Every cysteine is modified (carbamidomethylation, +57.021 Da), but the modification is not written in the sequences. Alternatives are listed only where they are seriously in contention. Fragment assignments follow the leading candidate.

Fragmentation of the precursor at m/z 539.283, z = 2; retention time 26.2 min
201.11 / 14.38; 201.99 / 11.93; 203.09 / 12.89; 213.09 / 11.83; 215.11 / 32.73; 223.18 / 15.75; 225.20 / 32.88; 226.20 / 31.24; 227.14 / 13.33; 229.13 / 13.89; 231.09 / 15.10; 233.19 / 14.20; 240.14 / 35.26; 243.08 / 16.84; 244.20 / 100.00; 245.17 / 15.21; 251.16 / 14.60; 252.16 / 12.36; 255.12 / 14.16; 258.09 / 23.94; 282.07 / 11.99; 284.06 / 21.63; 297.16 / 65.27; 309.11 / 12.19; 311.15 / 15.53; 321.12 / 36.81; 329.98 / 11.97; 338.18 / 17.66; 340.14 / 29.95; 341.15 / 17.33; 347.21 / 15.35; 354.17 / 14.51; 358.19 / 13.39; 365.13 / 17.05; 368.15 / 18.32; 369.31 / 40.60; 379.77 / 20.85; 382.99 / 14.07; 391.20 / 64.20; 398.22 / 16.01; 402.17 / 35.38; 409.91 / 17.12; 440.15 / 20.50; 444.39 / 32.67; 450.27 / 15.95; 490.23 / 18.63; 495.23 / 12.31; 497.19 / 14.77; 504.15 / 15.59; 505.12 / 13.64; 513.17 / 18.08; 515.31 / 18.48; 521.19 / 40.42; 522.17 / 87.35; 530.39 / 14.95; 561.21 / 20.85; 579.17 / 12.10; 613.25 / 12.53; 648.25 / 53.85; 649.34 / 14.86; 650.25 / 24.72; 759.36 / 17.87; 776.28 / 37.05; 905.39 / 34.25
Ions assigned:
244.20  y2
284.06  b3-H2O
391.20  y3
402.17  a4
490.23  y4
530.39  parent-H2O++
561.21  y5
648.25  y6
649.34  y6 isotope
759.36  y7-NH3
776.28  y7
905.39  y8
Shortlist:
* ATEQSAVFPK [0.99]
Elemental formula: C48H76N12O16 | Matched intensity: 28% | Bonds covered: 7 of 9 | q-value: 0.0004 | Protein match: Polyketide synthase PksJ (pksJ, P40806) | Organism: Bacillus subtilis | Neutral mass: 1076.551 Da | Stretches of unproven order: A1-T2, P9-K10

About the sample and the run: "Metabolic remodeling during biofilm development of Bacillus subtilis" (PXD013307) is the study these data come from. Sampled organism(s): Bacillus subtilis subsp. subtilis NCIB 3610 = ATCC 6051 = DSM 10. The sample: strain: NCIB 3610; material: pellicle biofilm cells; time: 28 h. The digestion used trypsin. Fragmentation = HCD. The fragment scans are low resolution (about ±0.5 m/z).